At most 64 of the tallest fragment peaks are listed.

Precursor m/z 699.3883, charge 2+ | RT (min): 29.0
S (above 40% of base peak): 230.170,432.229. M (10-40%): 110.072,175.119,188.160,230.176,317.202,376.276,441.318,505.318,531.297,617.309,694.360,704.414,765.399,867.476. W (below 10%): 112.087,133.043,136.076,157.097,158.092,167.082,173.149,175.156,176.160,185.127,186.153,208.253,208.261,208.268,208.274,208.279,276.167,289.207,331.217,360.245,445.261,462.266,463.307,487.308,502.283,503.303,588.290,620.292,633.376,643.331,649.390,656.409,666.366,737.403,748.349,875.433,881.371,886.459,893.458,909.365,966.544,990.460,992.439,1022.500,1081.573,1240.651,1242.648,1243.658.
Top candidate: (+229.16)-SDVYAQEK(+229.16) (99%)
Modifications: a TMT 6/10/11-plex tag on the N-terminus and a TMT 6/10/11-plex tag on K8 | Chemical formula: C56[13C]8H102N12[15N]2O20 | Mass error: +1.2 ppm | Neutral mass: 1396.762 Da | Cleavage: one end was not made by the enzyme
Interpreted peaks: intact tag 230.170, b2+ 432.229, y1+ 376.276, b3+ 531.297, b4+ 694.360, y2+ 505.318, y4+ 704.414, b1+ 317.202, b5+ 765.399, y5+ 867.476, b6+ 893.458, y3+ 633.376, immonium Y 136.076, a4+ 666.366, y6+ 966.544, a1+ 289.207, b7+ 1022.500, y7+ 1081.573, a3+ 503.303, y2-H2O+ 487.308, a5+ 737.403

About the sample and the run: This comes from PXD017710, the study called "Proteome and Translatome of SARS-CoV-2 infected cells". The origin of the sample is Homo sapiens. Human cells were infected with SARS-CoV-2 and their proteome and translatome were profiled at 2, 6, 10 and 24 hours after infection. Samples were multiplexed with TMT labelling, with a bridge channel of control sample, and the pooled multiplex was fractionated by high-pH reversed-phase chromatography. Sample conditions: run type: fraction series; material: cells; fraction: 2. Proteins were digested with trypsin. Instrument and fragmentation method: Q Exactive HF, HCD.